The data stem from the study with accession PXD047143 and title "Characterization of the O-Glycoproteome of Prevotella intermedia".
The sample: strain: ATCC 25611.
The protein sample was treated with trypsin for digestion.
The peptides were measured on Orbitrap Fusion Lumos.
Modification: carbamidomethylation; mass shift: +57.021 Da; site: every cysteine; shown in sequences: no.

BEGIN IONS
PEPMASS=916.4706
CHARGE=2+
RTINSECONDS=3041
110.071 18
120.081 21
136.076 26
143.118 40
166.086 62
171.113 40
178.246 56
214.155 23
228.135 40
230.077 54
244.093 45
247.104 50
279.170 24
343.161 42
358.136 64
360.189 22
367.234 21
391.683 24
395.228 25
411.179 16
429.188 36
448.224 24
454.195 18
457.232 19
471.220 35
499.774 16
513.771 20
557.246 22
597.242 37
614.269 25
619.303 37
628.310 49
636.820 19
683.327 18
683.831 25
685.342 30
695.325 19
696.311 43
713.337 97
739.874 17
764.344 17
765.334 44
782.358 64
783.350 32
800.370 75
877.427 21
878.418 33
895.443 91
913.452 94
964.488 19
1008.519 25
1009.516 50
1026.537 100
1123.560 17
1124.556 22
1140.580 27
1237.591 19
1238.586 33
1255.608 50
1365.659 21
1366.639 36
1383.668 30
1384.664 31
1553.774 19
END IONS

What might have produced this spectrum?
QYHGAGVSILNDQIGLF
Estimated confidence: 99%

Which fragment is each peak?
110.07 immonium H; 120.08 immonium F; 136.08 immonium Y; 143.12 internal IG-CO; 166.09 y1; 171.11 internal IG; 228.14 internal LN; 230.08 internal ND; 244.09 internal DQ; 279.17 y2; 343.16 internal LND; 358.14 internal NDQ; 391.68 b8-H2O++; 411.18 b3-H2O; 429.19 b3; 448.22 b9-H2O++; 457.23 b9++; 471.22 internal LNDQ; 513.77 b10++; 557.25 b5; 597.24 b6-NH3; 614.27 b6; 619.30 b12-H2O++; 628.31 b12++; 683.33 b13-H2O++; 683.83 b13-H2O++ iso1; 685.34 a7; 695.33 b7-H2O; 696.31 b7-NH3; 713.34 b7; 739.87 b14-H2O++; 782.36 b8-H2O; 783.35 b8-NH3; 800.37 b8; 895.44 b9-H2O; 913.45 b9; 1008.52 b10-H2O; 1009.52 b10-NH3; 1026.54 b10; 1123.56 b11-NH3; 1124.56 b11-NH3 iso1; 1140.58 b11; 1237.59 b12-H2O; 1238.59 b12-NH3; 1255.61 b12; 1365.66 b13-H2O; 1366.64 b13-NH3; 1383.67 b13; 1384.66 b13 iso1; 1553.77 b15

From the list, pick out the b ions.
b3, b5, b6, b7, b8, b9, b10, b11, b12, b13 and b15.

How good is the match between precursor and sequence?
Error +0.1 ppm vs. calculated m/z 916.4705.

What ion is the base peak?
That peak, m/z 1026.537, is b10: the first 10 residues (QYHGAGVSIL), charge 1+.